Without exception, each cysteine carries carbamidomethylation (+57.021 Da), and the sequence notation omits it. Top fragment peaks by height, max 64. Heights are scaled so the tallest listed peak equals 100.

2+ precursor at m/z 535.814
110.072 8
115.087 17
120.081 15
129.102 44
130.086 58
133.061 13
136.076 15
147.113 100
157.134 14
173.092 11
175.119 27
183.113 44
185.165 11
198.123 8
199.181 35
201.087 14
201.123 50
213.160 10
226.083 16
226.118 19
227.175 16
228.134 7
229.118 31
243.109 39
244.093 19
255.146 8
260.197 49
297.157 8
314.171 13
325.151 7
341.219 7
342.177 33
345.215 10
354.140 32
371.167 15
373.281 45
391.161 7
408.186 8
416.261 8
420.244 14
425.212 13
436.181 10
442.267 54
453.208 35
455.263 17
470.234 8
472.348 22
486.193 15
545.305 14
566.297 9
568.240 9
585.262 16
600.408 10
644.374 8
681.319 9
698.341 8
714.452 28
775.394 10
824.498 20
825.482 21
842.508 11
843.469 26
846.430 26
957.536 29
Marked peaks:
- 147.11: y1
- 130.09: y1-NH3
- 201.12: a2
- 260.20: y2
- 373.28: y3
- 129.10: y1-H2O
- 453.21: b4-H2O
- 342.18: int. NQV
- 229.12: b2
- 957.54: y8
- 714.45: y6
- 472.35: y4
- 825.48: y7-NH3
- 455.26: int. NQVL
- 486.19: int. DQNQ
- 371.17: int. QNQ
- 842.51: y7
- 600.41: y5
- 681.32: b6-NH3
- 698.34: b6
- 470.23: int. QNQV
- 341.22: int. QVL
Top candidate: LDQNQVLIK (confidence 99%)
Modified residues: none
Theoretical neutral mass: 1069.6132 Da
Backbone bonds with an ion: 8 of 8

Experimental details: Species in the dataset: Spodoptera frugiperda and Trichoplusia ni. Digestion of the proteins employed trypsin. Charge deconvolution was applied to those fragments whose charge was readable.